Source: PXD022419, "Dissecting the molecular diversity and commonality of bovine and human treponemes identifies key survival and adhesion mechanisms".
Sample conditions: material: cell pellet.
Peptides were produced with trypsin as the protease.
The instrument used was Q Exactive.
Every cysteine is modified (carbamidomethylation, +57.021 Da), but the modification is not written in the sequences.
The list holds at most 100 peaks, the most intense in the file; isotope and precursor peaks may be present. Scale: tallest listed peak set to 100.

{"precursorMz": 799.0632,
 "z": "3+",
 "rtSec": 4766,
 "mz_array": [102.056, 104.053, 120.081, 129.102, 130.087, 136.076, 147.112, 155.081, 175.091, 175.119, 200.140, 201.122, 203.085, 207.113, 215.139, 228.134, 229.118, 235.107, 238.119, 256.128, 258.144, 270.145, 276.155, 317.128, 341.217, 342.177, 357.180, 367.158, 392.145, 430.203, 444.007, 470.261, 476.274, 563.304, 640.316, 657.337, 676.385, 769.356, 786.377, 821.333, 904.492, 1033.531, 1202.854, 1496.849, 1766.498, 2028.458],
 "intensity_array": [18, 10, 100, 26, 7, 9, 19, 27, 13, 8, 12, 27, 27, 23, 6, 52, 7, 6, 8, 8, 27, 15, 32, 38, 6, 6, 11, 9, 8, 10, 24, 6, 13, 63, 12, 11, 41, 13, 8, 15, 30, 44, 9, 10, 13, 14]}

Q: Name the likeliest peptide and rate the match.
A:
  MANINLEPGTSSFEDIISSIEK - very high, 99%

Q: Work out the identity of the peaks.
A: y1 at 147.112, y2 at 276.155, y4 at 476.274, y5 at 563.304, y6 at 676.385, y8 at 904.492, y9 at 1033.531, b2 at 203.085, b3 at 317.128, b4 at 430.203, b6 at 657.337, b7 at 786.377, y1-H2O at 129.102, y1-NH3 at 130.087, y2-H2O at 258.144, b6-NH3 at 640.316, b7-NH3 at 769.356, a2 at 175.091, internal-PG at 155.081, internal-NI-CO at 200.140, internal-IS at 201.122, internal-SF-CO at 207.113, internal-NI at 228.134, internal-DI at 229.118, internal-SF at 235.107, internal-PGT-H2O at 238.119, internal-PGT at 256.128, internal-INL at 341.217, internal-NIN at 342.177, internal-FED at 392.145, internal-INLE at 470.261, imm(E) at 102.056, imm(M) at 104.053, imm(F) at 120.081

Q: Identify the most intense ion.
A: m/z 120.081 = imm(F); the immonium ion of phenylalanine.